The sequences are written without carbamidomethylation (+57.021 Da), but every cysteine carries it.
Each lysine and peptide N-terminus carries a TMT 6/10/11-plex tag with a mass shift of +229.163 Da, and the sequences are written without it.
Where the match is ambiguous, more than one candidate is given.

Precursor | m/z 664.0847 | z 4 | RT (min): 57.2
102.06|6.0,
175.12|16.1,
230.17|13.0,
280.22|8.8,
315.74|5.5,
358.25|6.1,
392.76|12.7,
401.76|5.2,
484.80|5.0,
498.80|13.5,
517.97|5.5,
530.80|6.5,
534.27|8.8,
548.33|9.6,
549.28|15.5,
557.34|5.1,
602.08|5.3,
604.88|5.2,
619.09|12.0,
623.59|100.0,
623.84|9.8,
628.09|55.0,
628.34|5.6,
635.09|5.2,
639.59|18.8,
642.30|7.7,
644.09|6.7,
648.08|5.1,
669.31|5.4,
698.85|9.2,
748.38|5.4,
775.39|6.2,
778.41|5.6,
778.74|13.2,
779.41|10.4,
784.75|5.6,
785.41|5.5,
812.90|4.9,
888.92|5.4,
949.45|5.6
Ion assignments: y1 +R (175.12); y5 (549.28); y10(2+) (534.27); y12(2+) +SE (642.30); y13(2+) +L (698.85); y14(2+) +V (748.38); y15(2+) +E (812.90); b3(2+) +KAG (358.25); y7-17 (775.39); y9-17 (949.45); b4-98(2+) (392.76); b6-98(2+) (530.80); p-98(4+) (639.59); p-64(4+) (648.08); imm E (102.06); cleaved tag (230.17)
Top hit: KAGS(ph)M(ox)EVLSETSSSRPGGYR
Confidence in the match: 90%
Close rivals: none in contention
PTMs: phosphorylation on S4 and oxidation on M5; Formula: C102[13C]8H184N29[15N]2O40PS; Calculated mass: 2652.2984 Da; Cleavages seen: 8 of 19; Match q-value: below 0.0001; Source protein: Inositol hexakisphosphate and diphosphoinositol-pentakisphosphate kinase 1 (Ppip5k1, A2ARP1); Residues: 979-998; Residues the ladder does not order: K1-G3, S4-M5, S9-E10, T11-R15, P16-Y19

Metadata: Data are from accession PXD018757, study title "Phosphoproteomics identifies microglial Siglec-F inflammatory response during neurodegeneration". Taxon: Mus musculus. Sample details: method: TMT labelled, phosphopeptide enrichment, LC-MS/MS. Proteins were proteolysed with trypsin. Ion dissociation was performed by HCD.